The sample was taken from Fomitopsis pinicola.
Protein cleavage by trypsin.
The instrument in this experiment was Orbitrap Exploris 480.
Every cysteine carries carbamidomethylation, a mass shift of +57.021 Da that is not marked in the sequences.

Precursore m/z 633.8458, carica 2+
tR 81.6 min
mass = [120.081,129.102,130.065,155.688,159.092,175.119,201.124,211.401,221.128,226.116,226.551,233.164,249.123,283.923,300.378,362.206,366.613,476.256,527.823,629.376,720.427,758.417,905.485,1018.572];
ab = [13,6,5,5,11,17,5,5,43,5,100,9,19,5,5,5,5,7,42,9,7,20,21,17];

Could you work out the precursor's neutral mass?
1265.677 Da, calculated as (m/z − 1.00728) × 2.

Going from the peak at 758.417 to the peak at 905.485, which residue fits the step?
The observed gap, 147.068, agrees with the residue mass of phenylalanine (F), 147.068.

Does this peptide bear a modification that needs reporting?
No, nothing to report.

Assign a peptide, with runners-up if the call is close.
TFLFEINNIR
Confidence: almost certain

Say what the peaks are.
120.081 = immonium F | 175.119 = y1 | 221.128 = a2 | 249.123 = b2 | 362.206 = b3 | 629.376 = y5 | 758.417 = y6 | 905.485 = y7 | 1018.572 = y8

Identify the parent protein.
Beta-mannosidase B (DAEQUDRAFT_704925, A0A165SV10, Daedalea quercina), residues 320 to 329 (not unique: other genes encoding it, 1).